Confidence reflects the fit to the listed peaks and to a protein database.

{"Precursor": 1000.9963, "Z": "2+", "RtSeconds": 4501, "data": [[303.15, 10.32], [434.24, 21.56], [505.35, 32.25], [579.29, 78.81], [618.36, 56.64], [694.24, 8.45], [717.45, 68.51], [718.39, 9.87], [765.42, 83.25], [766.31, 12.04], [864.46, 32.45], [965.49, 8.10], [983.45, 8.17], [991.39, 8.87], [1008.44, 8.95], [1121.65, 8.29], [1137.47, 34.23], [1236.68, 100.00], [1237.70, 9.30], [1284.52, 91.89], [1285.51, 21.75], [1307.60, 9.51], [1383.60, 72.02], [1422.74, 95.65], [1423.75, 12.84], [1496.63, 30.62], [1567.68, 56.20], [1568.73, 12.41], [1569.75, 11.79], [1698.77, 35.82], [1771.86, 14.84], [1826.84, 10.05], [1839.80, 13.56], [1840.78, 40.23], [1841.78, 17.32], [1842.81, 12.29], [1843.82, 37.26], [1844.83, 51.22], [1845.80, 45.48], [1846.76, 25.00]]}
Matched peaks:
- y2, 303.15
- y4, 579.29
- y5, 694.24
- y6, 765.42
- y8, 1008.44
- y9, 1137.47
- y10, 1284.52
- y11, 1383.60
- y12, 1496.63
- y13, 1567.68
- b1, 434.24
- b2, 505.35
- b3, 618.36
- b4, 717.45
- b5, 864.46
- b7, 1121.65
- b8, 1236.68
- b9, 1307.60
- b10, 1422.74
- b12, 1698.77
- b13, 1826.84
- y8-NH3, 991.39
- a6, 965.49
- b4 isotope, 718.39
- y6 isotope, 766.31
- b8 isotope, 1237.70
- y10 isotope, 1285.51
- b10 isotope, 1423.75
- y13 isotope, 1568.73
Call: (tmtpro)-EALVFEQDADFEQR
Probability: 99%
Mods: a TMTpro tag on the N-terminus
Theoretical neutral mass: 1999.9812 Da
Intensity explained: 79%
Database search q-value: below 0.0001
From protein: TetR-family transcriptional regulator (KY5_3377c, A0A291QA98)
Position in protein: 59-72
Order taken from the database: F11-E12

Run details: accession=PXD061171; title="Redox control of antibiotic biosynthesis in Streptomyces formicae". Sample source (organism): Streptomyces formicae. Sample details: material: whole-cell biomass; medium: SFM agar; time: 5 days growth. Protease for the digest: trypsin. Mass spectrometer Orbitrap Eclipse, fragmentation CID. Fragment masses are of low resolution, good to about 0.5 m/z.